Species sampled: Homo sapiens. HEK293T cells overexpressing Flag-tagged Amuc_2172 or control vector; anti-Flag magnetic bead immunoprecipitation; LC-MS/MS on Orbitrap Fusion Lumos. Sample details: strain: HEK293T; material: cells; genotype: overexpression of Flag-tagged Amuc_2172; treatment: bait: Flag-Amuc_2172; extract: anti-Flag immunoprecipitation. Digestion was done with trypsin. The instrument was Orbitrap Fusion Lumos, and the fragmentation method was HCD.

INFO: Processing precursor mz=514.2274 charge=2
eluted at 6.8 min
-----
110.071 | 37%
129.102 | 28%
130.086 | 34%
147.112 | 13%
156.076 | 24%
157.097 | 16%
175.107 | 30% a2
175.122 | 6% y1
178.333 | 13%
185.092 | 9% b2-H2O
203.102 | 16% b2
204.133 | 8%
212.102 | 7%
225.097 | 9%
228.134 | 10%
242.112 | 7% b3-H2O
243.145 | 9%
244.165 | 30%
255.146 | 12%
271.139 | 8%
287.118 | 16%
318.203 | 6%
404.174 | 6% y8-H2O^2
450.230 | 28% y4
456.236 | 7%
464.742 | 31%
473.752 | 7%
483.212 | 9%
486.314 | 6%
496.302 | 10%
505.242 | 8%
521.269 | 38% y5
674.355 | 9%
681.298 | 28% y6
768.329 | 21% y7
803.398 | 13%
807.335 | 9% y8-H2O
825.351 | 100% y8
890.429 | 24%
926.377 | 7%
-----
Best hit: TTGSC[Carbamidomethyl]ASTSR - 99%
Calculated mass: 1026.4400 Da
Precursor mass error: +0.2 ppm
Explained intensity: 42%
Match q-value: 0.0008
Protein: E3 ubiquitin-protein ligase TRIP12 (TRIP12, Q14669)
Location: 328-337
Species: Homo sapiens
Observed mass: 1026.440 Da
Residues whose order the peaks leave open: S7-S9